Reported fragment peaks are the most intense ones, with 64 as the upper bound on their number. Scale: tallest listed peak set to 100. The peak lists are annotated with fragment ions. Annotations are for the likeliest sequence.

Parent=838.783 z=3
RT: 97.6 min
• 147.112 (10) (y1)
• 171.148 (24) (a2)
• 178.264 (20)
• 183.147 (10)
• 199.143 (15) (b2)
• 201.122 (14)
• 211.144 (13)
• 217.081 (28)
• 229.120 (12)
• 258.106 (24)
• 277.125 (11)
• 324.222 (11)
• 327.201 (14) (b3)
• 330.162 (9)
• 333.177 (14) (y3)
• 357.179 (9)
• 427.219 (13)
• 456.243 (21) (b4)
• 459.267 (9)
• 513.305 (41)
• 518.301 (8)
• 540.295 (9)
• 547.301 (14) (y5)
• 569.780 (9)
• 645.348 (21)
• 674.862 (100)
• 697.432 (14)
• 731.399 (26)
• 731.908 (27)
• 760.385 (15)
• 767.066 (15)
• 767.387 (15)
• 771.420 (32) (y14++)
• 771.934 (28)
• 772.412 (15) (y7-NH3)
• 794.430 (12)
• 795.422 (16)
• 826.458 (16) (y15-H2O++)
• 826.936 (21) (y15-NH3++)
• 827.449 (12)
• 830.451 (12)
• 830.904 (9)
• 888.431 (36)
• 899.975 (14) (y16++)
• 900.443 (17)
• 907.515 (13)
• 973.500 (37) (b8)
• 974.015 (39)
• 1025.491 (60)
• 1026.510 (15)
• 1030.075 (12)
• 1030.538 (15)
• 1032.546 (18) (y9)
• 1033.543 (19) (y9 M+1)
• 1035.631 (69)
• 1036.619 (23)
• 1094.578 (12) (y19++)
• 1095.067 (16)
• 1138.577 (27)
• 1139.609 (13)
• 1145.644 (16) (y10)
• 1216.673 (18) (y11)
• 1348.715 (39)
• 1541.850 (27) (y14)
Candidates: {"VVQEIFEQPDIAIKDEITIGEK": "99%"}
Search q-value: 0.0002 | Stretches of unproven order: I5-F6, E7-Q8, P9-I11, K14-I17, T18-I19, G20-E21

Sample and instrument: Experimental condition: organism: Saccharomyces cerevisiae. Proteolysis was carried out with trypsin. For these spectra the fragmentation method was HCD.